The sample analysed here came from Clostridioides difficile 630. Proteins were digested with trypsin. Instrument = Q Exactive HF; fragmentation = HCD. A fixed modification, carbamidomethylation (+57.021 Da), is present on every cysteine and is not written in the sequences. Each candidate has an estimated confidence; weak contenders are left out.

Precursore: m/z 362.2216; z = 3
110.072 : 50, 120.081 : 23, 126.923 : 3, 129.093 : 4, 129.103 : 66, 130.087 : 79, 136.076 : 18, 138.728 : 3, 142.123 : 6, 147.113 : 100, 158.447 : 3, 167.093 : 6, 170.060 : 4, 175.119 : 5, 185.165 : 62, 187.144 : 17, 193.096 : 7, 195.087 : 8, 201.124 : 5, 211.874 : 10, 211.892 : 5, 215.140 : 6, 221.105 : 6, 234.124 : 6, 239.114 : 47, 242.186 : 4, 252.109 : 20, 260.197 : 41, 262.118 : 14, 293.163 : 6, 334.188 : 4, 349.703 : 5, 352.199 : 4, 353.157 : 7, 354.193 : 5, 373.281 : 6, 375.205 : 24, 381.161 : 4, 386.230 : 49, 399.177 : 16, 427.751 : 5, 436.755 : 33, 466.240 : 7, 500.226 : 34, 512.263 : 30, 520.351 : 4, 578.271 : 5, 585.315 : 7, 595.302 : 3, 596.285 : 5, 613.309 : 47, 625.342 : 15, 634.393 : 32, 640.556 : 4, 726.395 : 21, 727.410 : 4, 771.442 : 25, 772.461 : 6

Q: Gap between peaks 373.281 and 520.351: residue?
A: The step is 147.070; phenylalanine (F) has residue mass 147.068 and matches it.

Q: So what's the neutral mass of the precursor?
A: Subtract 1.00728 from the m/z and multiply the result by 3: 1083.643 Da.

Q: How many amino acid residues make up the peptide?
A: The peptide is 9 residues long.

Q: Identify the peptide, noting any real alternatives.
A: VLTHNFIIK - firm, 99%

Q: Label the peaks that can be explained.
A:
y1 147.113
y1-NH3 130.087
y1-H2O 129.103
a2 185.165
imm(H) 110.072
y6^2 386.230
int(TH) 239.114
y2 260.197
int(THNF) 500.226
y7^2 436.755
y5 634.393
int(HNFI) 512.263
int(NFI) 375.205
imm(F) 120.081
int(HN) 252.109
y3^2 187.144
int(HNF) 399.177
int(NF) 262.118
int(THN) 353.157
int(LTHN) 466.240
int(TH-H2O) 221.105
y3 373.281
int(NF-CO) 234.124
int(LT) 215.140
y7-H2O^2 427.751
int(LTH-H2O) 334.188
y4 520.351
y2-H2O 242.186
int(LTH) 352.199

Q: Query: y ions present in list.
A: y1, y2, y3, y4, y5, y6 and y7.